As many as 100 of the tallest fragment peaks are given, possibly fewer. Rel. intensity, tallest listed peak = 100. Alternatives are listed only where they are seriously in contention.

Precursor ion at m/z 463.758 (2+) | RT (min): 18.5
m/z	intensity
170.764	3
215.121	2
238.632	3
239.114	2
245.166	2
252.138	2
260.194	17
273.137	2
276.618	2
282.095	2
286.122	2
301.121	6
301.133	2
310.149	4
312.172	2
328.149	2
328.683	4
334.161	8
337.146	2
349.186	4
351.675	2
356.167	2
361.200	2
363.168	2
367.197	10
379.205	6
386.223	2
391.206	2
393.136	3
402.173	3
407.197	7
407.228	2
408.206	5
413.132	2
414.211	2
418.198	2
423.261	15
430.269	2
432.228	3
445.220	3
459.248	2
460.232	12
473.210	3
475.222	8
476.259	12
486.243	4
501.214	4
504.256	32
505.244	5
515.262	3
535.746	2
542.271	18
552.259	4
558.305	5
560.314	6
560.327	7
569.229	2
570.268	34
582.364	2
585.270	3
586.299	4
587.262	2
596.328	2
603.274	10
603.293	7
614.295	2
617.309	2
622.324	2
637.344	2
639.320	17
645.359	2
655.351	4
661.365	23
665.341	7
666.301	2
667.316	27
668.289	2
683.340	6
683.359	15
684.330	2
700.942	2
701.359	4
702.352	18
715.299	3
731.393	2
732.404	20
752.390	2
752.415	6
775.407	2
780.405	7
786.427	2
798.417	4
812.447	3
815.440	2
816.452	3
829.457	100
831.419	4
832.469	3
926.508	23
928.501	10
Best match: PPATHYLK
Certainty: 99%
Modified residues: none; Molecular formula: C44H67N11O11; Bonds covered: 7 of 7; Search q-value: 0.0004; From protein: Large ribosomal subunit protein uL11 (rplK, B8H0P4); Location: 74-81; Species: Caulobacter vibrioides; Precursor neutral mass: 925.501 Da
Annotated peaks:
y7	829.46
internal-PATHY	570.27
b5	504.26
b6	667.32
y5	661.37
prec	926.51
y6	732.40
a6	639.32
y2	260.19
y3	423.26
a5	476.26
b4	367.20
b6^2+	334.16
b7	780.41
y4	560.31
b4-H2O	349.19
b5-H2O	486.24
internal-ATH	310.15
internal-THYL	515.26
internal-THY	402.17
internal-ATHY	473.21
internal-TH	239.11
internal-HYL	414.21

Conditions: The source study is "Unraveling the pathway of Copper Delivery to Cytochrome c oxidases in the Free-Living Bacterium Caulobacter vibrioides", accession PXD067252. The biological source of the sample is Caulobacter vibrioides NA1000. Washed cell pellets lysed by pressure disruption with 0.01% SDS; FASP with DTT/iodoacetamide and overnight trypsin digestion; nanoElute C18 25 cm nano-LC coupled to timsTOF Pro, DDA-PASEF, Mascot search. The proteins underwent trypsin digestion. Data were collected on timsTOF Pro.